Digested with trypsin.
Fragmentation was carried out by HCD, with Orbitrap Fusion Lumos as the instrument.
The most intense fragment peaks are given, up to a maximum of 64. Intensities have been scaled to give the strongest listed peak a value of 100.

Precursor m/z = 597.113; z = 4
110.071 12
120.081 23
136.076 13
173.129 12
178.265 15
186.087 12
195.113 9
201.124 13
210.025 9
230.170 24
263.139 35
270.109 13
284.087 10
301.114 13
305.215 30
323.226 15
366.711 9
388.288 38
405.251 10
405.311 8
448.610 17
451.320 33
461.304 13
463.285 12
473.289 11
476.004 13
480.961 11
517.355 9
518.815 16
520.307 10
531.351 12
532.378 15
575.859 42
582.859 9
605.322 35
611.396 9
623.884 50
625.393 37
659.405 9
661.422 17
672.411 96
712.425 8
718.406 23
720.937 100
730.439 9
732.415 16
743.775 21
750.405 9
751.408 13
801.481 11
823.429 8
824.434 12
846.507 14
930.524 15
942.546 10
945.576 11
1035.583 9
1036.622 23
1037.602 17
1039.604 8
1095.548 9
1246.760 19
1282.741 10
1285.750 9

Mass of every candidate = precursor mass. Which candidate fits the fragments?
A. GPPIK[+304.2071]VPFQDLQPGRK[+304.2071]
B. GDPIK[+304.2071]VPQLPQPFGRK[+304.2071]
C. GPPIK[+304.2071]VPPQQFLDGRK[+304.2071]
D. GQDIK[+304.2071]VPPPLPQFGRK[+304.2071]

D, that is, GQDIK[+304.2071]VPPPLPQFGRK[+304.2071].

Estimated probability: 99%
Assignments:
* 120.081 = Imm-F
* 186.087 = b2
* 284.087 = b3-NH3
* 301.114 = b3
* 305.215 = intact tag
* 405.251 = PPPL internal
* 448.610 = y9^3+
* 451.320 = y1
* 473.289 = b6^2+
* 480.961 = y10^3+
* 518.815 = y6^2+
* 582.859 = y15^4+
* 623.884 = y8^2+
* 661.422 = DIK[+304.2071] internal
* 672.411 = y9^2+
* 712.425 = y10-NH3^2+
* 720.937 = y10^2+
* 846.507 = b5
* 945.576 = b6
* 1036.622 = y6
* 1246.760 = y8